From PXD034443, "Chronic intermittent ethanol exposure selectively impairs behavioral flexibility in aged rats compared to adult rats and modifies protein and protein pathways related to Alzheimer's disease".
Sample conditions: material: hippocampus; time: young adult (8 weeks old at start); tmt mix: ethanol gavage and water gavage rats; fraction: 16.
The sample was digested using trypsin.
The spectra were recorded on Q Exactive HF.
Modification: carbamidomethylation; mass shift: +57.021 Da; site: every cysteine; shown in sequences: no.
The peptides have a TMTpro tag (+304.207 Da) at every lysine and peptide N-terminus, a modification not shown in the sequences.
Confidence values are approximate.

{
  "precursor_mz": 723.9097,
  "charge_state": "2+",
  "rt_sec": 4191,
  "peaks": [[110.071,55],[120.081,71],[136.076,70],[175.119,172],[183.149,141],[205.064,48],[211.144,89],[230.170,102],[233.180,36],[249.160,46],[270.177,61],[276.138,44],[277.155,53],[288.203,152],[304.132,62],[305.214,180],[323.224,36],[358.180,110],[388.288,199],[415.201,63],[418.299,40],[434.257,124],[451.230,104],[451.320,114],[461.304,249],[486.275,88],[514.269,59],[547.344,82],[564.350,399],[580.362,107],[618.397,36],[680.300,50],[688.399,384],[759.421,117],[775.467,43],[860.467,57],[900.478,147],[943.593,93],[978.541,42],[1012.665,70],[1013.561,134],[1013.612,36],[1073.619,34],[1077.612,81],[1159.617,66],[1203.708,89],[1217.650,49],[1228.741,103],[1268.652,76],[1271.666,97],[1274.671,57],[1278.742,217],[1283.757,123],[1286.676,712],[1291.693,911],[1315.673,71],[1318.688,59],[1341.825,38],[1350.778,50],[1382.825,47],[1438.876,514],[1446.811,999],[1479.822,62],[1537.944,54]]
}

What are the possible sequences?
ELPDTLGELR
Est. probability: 99%

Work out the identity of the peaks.
175.119 y1, 288.203 y2, 305.214 whole tag, 434.257 b1, 547.344 b2, 688.399 y6, 759.421 b4, 860.467 b5, 900.478 y8, 1013.561 y9, 1159.617 b8, 1446.811 precursor

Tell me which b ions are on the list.
b1, b2, b4, b5 and b8.